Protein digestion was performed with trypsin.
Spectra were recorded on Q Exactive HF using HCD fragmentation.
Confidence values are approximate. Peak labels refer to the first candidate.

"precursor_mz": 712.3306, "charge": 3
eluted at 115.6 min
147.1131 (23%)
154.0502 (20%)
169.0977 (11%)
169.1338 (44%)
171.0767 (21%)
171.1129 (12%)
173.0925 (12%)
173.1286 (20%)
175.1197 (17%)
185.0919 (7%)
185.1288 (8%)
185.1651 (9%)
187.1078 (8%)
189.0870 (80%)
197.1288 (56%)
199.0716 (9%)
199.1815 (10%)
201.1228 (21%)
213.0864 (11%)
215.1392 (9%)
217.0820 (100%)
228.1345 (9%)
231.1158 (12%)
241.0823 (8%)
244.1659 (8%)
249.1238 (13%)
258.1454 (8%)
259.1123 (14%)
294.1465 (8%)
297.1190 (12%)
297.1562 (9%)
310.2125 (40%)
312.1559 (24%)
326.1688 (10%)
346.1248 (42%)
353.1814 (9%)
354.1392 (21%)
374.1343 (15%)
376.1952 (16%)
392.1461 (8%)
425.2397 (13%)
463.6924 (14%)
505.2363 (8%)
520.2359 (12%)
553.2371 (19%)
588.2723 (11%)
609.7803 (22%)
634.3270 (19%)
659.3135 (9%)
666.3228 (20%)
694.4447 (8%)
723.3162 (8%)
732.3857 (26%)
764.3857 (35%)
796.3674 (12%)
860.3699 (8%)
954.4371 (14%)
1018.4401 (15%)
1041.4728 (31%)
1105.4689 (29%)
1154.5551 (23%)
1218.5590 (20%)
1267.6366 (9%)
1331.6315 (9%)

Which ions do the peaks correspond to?
175.1197 is y1 | 189.0870 is a2 | 199.0716 is b2-H2O | 217.0820 is b2 | 258.1454 is internal LSG | 310.2125 is internal PVL | 312.1559 is internal DPV | 346.1248 is b3 | 374.1343 is internal EFD-H2O | 376.1952 is y4 | 392.1461 is internal EFD | 425.2397 is internal DPVL | 505.2363 is y5 | 553.2371 is y11^2 | 588.2723 is y6-CH4SO | 609.7803 is y12^2 | 634.3270 is y13-CH4SO^2 | 659.3135 is y7-CH4SO | 666.3228 is y13^2 | 723.3162 is y7 | 732.3857 is y15-CH4SO^2 | 764.3857 is y15^2 | 796.3674 is y8-CH4SO | 860.3699 is y8 | 954.4371 is y10-CH4SO | 1018.4401 is y10 | 1041.4728 is y11-CH4SO | 1105.4689 is y11 | 1154.5551 is y12-CH4SO | 1218.5590 is y12 | 1267.6366 is y13-CH4SO | 1331.6315 is y13

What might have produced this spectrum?
1) SEEFDPVLLSGTHAM(ox)EGSGR (confidence 99%)

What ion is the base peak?
It is b2 at m/z 217.0820: the first 2 residues (SE), charge 1+.

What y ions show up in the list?
y1, y4, y5, y7, y8, y10, y11, y12, y13 and y15.

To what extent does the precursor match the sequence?
The mass error is +2.9 ppm, as the calculated m/z is 712.3285.